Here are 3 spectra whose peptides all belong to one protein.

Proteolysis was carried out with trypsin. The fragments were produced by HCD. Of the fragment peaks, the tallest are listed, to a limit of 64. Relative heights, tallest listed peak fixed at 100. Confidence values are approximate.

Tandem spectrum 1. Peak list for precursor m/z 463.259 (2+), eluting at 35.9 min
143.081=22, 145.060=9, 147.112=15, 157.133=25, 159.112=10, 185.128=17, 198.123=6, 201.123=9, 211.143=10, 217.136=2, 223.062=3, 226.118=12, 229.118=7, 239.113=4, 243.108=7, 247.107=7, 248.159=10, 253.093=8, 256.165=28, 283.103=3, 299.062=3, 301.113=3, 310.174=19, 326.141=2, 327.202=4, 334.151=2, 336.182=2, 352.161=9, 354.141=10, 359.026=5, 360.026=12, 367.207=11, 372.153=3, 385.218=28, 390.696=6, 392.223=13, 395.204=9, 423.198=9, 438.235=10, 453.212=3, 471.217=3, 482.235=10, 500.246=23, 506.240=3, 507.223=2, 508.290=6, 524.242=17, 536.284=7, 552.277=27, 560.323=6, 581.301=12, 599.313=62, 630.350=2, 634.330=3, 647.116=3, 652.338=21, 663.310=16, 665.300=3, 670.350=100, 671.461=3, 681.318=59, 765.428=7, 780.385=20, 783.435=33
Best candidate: AALAVDHTK, probability 99%
Peaks accounted for:
143.081: b2
147.112: y1
157.133: internal-AL-CO
185.128: internal-AL
239.113: internal-HT
248.159: y2
253.093: internal-DH
256.165: b3
327.202: b4
352.161: internal-VDH
354.141: internal-DHT
367.207: y3-H2O
385.218: y3
392.223: y7^2
423.198: internal-AVDH
482.235: y4-H2O
500.246: y4
581.301: y5-H2O
599.313: y5
652.338: y6-H2O
670.350: y6
765.428: y7-H2O
783.435: y7

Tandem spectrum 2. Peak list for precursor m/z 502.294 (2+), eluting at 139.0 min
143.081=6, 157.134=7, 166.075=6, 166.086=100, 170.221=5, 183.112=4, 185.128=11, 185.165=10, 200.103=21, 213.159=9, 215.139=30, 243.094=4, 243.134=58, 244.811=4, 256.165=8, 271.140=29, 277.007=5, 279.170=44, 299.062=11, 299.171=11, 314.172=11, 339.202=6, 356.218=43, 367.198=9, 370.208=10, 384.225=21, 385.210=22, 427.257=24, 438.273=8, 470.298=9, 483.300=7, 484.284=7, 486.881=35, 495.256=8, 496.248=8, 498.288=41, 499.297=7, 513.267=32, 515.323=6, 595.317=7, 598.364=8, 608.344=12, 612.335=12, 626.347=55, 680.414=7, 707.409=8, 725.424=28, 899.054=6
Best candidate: LELAAQVLF, probability 99%
Peaks accounted for:
143.081: internal-AA
157.134: internal-LA-CO
166.086: y1
185.128: internal-LA
185.165: internal-VL-CO
200.103: internal-AQ
213.159: internal-VL
215.139: a2
243.134: b2
256.165: internal-LAA
271.140: internal-AAQ
279.170: y2
299.171: internal-AQV
314.172: internal-ELA
356.218: b3
370.208: internal-AAQV
384.225: internal-LAAQ
385.210: internal-ELAA
427.257: b4
470.298: a5
498.288: b5
608.344: b6-H2O
626.347: b6
707.409: b7-H2O
725.424: b7

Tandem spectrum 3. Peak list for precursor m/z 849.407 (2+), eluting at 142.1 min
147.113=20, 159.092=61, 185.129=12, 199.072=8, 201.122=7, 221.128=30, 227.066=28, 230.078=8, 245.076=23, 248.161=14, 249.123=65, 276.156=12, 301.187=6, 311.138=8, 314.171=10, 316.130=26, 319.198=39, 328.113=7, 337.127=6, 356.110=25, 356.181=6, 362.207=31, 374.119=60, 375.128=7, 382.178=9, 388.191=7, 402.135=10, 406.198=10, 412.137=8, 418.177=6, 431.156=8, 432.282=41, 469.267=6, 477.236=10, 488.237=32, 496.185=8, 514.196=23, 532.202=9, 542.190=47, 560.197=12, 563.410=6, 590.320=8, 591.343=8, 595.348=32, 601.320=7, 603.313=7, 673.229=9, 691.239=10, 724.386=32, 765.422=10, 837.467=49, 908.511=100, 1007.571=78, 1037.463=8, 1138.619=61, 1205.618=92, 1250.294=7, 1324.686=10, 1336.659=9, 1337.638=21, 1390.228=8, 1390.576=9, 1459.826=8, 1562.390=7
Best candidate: EDEWMVALEYLATK, probability 99%
Peaks accounted for:
147.113: y1
159.092: immonium W
185.129: internal-AL
227.066: b2-H2O
245.076: b2
248.161: y2
301.187: y3-H2O
314.171: internal-ALE
316.130: internal-EW
319.198: y3
356.110: b3-H2O
374.119: b3
406.198: internal-LEY
431.156: internal-DEW
432.282: y4
477.236: internal-ALEY
532.202: a4
542.190: b4-H2O
560.197: b4
595.348: y5
673.229: b5-H2O
691.239: b5
724.386: y6
837.467: y7
908.511: y8
1007.571: y9
1138.619: y10
1324.686: y11

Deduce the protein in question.
Porin domain-containing protein (B9G79_13530, A0A1Z3NAP5, Bdellovibrio bacteriovorus).

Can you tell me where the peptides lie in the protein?
EDEWMVALEYLATK (231-244), AALAVDHTK (323-331), LELAAQVLF (346-354).

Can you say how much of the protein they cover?
They cover 9% of the protein, 32 of its 354 residues.